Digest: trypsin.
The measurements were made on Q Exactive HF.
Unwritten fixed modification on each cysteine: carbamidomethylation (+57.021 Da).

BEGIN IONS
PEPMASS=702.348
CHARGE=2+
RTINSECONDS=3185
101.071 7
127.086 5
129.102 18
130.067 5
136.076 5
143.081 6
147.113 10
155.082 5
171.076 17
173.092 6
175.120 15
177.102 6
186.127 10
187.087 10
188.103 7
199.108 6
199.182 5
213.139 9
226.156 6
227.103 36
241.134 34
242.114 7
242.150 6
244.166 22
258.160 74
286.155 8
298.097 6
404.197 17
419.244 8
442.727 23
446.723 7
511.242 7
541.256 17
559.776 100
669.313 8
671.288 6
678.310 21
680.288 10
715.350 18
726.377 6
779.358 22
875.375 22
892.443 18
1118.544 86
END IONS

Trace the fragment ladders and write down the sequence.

The precursor ion (m/z 702.348, charge 2+) has a neutral mass of 1402.681 Da.

y ladder (C-terminus first), start = water + proton (19.018):
y1 147.113: +128.095 = K
y2 244.166: +97.053 = P
y3 404.197: +160.031 = C(+57.02)
y4 541.256: +137.059 = H
y5 678.310: +137.054 = H
y6 779.358: +101.048 = T
y7 892.443: +113.085 = L/I
y9 1118.544: +226.101 = a gap that may be E + P (this step gives no order)
Beyond the last y ion, up to the whole peptide (MH+): 285.14 = a gap that may be E + R, or V + W (this step gives no order)

From the N-terminus, the b series, with one proton (1.007) as its origin:
b2 286.155: +285.148 = a gap that may be E + R, or V + W (this step gives no order)
b? 726.377: +440.222 = a stretch that the mass alone does not identify

Together the steps give <285.148><226.101>LTHHCPK, with each open stretch written as its mass. Mass does not tell L from I, so L stands for either.

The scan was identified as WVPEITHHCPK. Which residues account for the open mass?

285.148: WV, 285.148 by calculation
226.101: PE, 226.095 by calculation
Whole peptide: calculated 1402.682 Da, measured 1402.681.

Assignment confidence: confident
Peak assignments: y1-H2O (129.102) | y1 (147.113) | PE-CO internal (199.108) | y2-H2O (226.156) | PE internal (227.103) | y2 (244.166) | a2 (258.160) | b2 (286.155) | HC internal (298.097) | y3 (404.197) | y7++ (446.723) | y8++ (511.242) | y4 (541.256) | y9++ (559.776) | y5 (678.310) | PEITHH internal (715.350) | b6 (726.377) | y6 (779.358) | y7 (892.443) | y9 (1118.544)